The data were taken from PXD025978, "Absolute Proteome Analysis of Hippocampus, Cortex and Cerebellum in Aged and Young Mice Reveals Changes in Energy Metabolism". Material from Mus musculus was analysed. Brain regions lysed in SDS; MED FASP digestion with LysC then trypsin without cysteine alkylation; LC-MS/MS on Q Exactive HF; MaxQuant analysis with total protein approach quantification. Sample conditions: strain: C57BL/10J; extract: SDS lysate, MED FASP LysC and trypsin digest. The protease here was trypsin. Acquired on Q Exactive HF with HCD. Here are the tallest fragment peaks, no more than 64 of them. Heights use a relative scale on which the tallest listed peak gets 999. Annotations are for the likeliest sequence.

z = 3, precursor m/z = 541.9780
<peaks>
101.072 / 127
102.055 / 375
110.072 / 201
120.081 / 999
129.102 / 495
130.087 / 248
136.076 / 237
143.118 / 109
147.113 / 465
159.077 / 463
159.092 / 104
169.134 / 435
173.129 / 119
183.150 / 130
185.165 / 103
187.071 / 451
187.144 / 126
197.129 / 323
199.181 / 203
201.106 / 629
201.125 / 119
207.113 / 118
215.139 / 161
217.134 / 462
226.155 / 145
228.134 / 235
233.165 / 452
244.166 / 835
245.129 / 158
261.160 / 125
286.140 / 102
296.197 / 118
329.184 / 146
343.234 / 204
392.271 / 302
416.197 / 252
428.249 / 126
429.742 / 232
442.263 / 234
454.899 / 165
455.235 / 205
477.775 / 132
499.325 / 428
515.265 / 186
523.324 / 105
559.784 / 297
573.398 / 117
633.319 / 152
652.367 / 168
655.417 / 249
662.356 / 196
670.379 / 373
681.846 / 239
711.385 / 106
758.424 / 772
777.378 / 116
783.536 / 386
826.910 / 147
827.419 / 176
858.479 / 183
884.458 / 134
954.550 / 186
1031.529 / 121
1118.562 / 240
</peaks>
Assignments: 147.113 is y_1 | 244.166 is y_2 | 343.234 is y_3 | 499.325 is y_5 | 655.417 is y_7 | 758.424 is y_8 | 954.550 is y_10 | 477.775 is y_10^2 | 215.139 is b_2 | 442.263 is b_4 | 670.379 is b_6 | 129.102 is y_1-H2O | 130.087 is y_1-NH3 | 226.155 is y_2-H2O | 197.129 is b_2-H2O | 296.197 is b_3-H2O | 523.324 is b_5-H2O | 652.367 is b_6-H2O | 187.144 is a_2 | 329.184 is TVQ internal | 428.249 is TVQV internal | 101.072 is Imm-Q | 102.055 is Imm-E
Proposed peptide: ITVQVEPVCGVGVVPK
Conf.: confident, 99%
Other candidates: none in contention
Error: +3.4 ppm
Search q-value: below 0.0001
Source protein: Phosphatidylinositol 4-phosphate 5-kinase type-1 gamma (Pip5k1c, O70161)
Location: 573-588
Protein's organism: Mus musculus